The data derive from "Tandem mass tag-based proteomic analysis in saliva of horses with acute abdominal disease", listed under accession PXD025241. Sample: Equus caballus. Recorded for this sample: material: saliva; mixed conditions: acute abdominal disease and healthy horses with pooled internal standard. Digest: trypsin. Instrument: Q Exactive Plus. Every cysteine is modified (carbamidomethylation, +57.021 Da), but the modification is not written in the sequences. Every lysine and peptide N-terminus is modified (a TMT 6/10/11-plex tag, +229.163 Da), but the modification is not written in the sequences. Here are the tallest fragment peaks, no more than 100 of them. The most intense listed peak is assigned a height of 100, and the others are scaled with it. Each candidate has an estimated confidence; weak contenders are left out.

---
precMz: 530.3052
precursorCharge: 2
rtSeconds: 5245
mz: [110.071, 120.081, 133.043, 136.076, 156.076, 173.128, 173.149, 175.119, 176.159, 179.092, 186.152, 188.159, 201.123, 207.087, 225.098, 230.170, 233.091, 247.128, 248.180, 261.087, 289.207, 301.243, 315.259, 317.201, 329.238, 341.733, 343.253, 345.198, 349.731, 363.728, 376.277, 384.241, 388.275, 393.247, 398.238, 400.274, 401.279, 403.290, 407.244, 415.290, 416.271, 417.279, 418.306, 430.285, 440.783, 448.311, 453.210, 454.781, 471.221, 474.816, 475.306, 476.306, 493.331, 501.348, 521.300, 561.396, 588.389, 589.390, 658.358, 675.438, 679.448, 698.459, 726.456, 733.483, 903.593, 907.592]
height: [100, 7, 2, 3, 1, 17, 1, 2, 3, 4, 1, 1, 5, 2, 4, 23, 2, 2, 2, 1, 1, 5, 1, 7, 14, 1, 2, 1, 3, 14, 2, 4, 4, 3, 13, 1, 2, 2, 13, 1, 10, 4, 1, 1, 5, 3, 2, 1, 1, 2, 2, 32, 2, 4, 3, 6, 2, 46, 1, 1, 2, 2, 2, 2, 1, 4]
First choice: VFLHSLD
Assignment confidence: more likely than not, 80%
Explained peaks: 110.071 is Imm-H | 120.081 is Imm-F | 173.128 is int. SL-28 | 201.123 is int. SL | 207.087 is int. HS-18 | 225.098 is int. HS | 230.170 is intact tag | 247.128 is y2 | 301.243 is a1 | 329.238 is b1 | 363.728 is b4(2+) | 398.238 is b5-18(2+) | 407.244 is b5(2+) | 448.311 is a2 | 453.210 is y4-18 | 454.781 is b6-18(2+) | 471.221 is y4 | 476.306 is b2 | 521.300 is precursor-18(2+) | 561.396 is a3 | 589.390 is b3